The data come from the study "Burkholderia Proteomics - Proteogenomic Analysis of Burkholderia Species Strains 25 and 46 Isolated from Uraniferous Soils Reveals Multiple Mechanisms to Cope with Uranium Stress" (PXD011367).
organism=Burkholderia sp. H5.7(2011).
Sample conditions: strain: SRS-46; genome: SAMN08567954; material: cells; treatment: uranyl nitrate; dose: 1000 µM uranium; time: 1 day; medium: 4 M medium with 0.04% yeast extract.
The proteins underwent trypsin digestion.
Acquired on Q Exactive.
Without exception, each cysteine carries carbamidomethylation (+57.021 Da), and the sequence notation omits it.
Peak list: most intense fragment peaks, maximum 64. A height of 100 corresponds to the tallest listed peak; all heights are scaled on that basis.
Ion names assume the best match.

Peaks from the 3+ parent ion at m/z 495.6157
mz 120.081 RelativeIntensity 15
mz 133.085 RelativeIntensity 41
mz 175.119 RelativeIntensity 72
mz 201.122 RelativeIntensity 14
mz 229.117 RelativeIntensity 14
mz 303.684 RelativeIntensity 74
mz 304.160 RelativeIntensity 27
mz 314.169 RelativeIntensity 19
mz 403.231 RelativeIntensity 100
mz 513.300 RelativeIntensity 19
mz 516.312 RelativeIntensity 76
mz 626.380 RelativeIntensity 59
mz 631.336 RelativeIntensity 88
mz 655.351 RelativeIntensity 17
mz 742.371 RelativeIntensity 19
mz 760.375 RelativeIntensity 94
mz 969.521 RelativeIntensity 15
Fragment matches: 175.119 y1; 304.160 y2; 403.231 y3; 516.312 y4; 631.336 y5; 760.375 y6; 513.300 b5; 626.380 b6; 969.521 b9; 742.371 y6-H2O; 201.122 int VE-CO; 229.117 int VE; 314.169 int LEA
Possible sequences:
- AKLEALVEDLVER | 99%
Molecular formula: C65H113N17O22
Theoretical neutral mass: 1483.8246 Da
Explained intensity: 81%
Bond coverage: 8 of 12
Precursor neutral mass: 1483.825 Da